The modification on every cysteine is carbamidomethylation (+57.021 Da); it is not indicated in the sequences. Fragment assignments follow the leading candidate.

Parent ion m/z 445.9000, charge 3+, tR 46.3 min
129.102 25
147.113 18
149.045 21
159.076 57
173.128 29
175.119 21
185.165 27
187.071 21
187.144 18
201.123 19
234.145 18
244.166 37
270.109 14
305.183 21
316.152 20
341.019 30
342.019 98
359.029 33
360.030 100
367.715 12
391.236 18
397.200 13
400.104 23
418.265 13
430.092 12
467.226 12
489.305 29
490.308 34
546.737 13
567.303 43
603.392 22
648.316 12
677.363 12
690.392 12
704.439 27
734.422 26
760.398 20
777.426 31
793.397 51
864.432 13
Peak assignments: 175.119 -> y1 +R; 567.303 -> y5; 793.397 -> y7 +PE; 397.200 -> y7²⁺; 864.432 -> y8 +A; 185.165 -> a2
Interpretation: LVVCAPEPSHAR (prob. 90%)
PTMs: only the fixed ones; Formula: C57H94N18O17S; Calculated mass: 1334.6765 Da

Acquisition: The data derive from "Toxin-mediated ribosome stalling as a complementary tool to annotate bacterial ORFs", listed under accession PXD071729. Source species: Mycobacterium tuberculosis H37Rv. The peptides result from digestion with trypsin. Acquired on Orbitrap Eclipse.